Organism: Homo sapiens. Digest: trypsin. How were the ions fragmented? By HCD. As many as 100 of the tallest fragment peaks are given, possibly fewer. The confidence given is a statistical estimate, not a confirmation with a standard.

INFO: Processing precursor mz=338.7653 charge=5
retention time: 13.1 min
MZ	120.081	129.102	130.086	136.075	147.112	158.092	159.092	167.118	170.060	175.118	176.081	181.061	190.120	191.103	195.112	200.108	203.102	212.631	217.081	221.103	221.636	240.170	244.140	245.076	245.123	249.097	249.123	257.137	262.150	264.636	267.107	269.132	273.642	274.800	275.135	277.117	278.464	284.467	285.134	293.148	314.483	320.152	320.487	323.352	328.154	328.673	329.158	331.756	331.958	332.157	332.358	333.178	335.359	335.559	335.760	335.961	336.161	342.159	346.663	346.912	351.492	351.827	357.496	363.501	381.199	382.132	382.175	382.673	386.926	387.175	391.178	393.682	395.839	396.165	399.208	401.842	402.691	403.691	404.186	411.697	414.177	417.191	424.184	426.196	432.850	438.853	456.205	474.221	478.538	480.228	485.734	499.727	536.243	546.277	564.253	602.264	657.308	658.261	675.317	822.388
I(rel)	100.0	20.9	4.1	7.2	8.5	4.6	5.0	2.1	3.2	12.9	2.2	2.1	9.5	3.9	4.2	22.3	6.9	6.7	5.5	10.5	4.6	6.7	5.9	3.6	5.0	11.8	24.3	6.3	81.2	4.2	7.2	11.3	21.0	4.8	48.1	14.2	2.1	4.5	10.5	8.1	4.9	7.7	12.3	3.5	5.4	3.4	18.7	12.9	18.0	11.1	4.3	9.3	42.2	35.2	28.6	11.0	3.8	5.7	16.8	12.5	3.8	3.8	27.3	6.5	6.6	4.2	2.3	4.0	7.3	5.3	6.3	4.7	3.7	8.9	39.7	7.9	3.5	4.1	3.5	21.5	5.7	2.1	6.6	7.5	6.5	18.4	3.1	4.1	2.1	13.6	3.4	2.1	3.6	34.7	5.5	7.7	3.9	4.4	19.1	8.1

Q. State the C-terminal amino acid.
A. Arginine, written R.

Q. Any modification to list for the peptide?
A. No.

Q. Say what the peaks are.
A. 120.08 imm. F, 129.10 b_2²⁺, 158.09 y_1-NH3, 175.12 y_1, 191.10 y_3-H2O²⁺, 200.11 y_3²⁺, 217.08 ED-CO internal, 240.17 b_2-NH3, 244.14 y_2-H2O, 245.08 ED internal, 245.12 y_2-NH3, 249.10 EH-H2O internal, 249.12 FE-CO internal, 257.14 HF-CO internal, 262.15 y_2, 264.64 y_4-H2O²⁺, 267.11 EH internal, 273.64 y_4²⁺, 274.80 y_6³⁺, 277.12 FE internal, 285.13 HF internal, 293.15 b_5-NH3²⁺, 320.49 y_7³⁺, 329.16 y_5-H2O²⁺, 335.36 precursor-NH3⁵⁺, 335.56 precursor-NH3⁵⁺ iso1, 335.76 precursor-NH3⁵⁺ iso2, 335.96 precursor-NH3⁵⁺ iso3, 363.50 y_8³⁺, 381.20 y_3-H2O, 382.13 DEH internal, 382.18 b_9³⁺, 396.17 EHF-H2O internal, 399.21 y_3, 401.84 y_9³⁺, 402.69 y_6-H2O²⁺, 411.70 y_6²⁺, 414.18 EHF internal, 424.18 FEF internal, 426.20 b_7-NH3²⁺, 474.22 KTED internal, 478.54 y_11³⁺, 480.23 y_7²⁺, 499.73 b_8-NH3²⁺, 546.28 y_4, 564.25 b_9-NH3²⁺, 602.26 y_9²⁺, 657.31 y_5-H2O, 675.32 y_5, 822.39 y_6

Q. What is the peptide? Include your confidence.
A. KKTEDEHFEFHSR (99%)

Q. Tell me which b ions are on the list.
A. b2 and b9.